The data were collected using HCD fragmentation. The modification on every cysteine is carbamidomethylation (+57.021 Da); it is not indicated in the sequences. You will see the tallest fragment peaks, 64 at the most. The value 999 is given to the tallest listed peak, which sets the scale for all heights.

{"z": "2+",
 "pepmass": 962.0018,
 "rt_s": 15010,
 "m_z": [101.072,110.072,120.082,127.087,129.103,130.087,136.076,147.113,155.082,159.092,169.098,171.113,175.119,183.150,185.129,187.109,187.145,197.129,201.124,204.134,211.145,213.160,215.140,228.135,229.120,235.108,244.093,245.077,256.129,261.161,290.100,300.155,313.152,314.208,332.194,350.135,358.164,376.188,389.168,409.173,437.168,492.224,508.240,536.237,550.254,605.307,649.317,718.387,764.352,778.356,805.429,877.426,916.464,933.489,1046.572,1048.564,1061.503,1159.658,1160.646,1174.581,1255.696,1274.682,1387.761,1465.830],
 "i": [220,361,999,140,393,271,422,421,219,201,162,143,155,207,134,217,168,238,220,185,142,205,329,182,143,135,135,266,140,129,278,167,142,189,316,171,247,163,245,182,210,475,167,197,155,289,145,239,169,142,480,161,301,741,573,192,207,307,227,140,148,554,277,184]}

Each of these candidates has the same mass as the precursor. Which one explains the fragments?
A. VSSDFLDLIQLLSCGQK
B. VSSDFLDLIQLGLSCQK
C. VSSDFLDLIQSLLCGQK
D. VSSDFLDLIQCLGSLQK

C, sequence VSSDFLDLIQSLLCGQK. b and y ion matches: 15 for A, 13 for B, 17 for C and 13 for D.

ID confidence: 99%
Marked peaks:
* 147.11 = y1+ +K
* 332.19 = y3+ +GQ
* 492.22 = y4+ +C
* 605.31 = y5+ +L
* 718.39 = y6+ +L
* 805.43 = y7+ +S
* 933.49 = y8+ +Q
* 1046.57 = y9+ +I
* 1159.66 = y10+ +L
* 1274.68 = y11+ +D
* 1387.76 = y12+ +L
* 187.11 = b2+ +VS
* 389.17 = b4+ +SD
* 536.24 = b5+ +F
* 649.32 = b6+ +L
* 764.35 = b7+ +D
* 877.43 = b8+ +L
* 129.10 = y1-H2O+
* 130.09 = y1-NH3+
* 916.46 = y8-NH3+
* 169.10 = b2-H2O+
* 256.13 = b3-H2O+
* 508.24 = a5+
* 201.12 = SL internal
* 229.12 = LD internal
* 261.16 = FL internal
* 290.10 = SSD internal
* 314.21 = SLL internal
* 350.14 = SDF internal
* 376.19 = DFL internal
* 437.17 = SSDF internal
* 101.07 = imm Q
* 120.08 = imm F